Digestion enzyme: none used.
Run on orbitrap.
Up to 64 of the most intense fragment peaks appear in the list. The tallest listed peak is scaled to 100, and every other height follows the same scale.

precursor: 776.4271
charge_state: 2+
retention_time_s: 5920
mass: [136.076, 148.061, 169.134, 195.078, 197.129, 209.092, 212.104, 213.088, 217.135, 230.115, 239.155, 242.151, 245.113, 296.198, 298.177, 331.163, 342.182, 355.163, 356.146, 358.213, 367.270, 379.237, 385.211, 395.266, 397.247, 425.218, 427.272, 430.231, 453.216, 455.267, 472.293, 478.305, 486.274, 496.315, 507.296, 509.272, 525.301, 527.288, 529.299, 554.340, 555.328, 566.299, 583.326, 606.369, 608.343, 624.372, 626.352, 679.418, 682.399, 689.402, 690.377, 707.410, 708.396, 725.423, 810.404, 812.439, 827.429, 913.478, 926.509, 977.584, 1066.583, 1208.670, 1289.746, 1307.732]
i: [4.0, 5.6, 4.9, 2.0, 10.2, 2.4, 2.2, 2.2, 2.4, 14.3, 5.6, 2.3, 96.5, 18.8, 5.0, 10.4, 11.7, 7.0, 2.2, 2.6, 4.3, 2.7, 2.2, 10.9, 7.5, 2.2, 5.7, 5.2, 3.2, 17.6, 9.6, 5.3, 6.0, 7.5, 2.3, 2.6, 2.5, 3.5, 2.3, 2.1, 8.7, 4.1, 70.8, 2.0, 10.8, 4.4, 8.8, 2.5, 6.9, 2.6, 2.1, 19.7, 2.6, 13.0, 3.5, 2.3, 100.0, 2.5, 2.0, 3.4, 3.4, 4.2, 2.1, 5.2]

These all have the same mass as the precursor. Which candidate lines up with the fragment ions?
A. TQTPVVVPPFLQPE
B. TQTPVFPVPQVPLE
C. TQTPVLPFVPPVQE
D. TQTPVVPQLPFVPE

TQTPVVVPPFLQPE, option A.

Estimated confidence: 0.99
Fragment annotation: y1 148.061 | internal PV-CO 169.134 | internal PV 197.129 | b2-H2O 212.104 | b2-NH3 213.088 | b2 230.115 | internal LQ 242.151 | y2 245.113 | internal PVV 296.198 | internal TPV 298.177 | b3 331.163 | internal PPF 342.182 | y3-H2O 355.163 | y3-NH3 356.146 | internal PFL 358.213 | internal PVVV 395.266 | internal TPVV 397.247 | internal PPFL 455.267 | internal PFLQ 486.274 | b5-H2O 509.272 | b5 527.288 | internal PPFLQ 583.326 | b6-H2O 608.343 | b6 626.352 | b7-H2O 707.410 | b7-NH3 708.396 | b7 725.423 | y7-NH3 810.404 | y7 827.429 | y8 926.509 | b10 1066.583 | b12-H2O 1289.746 | b12 1307.732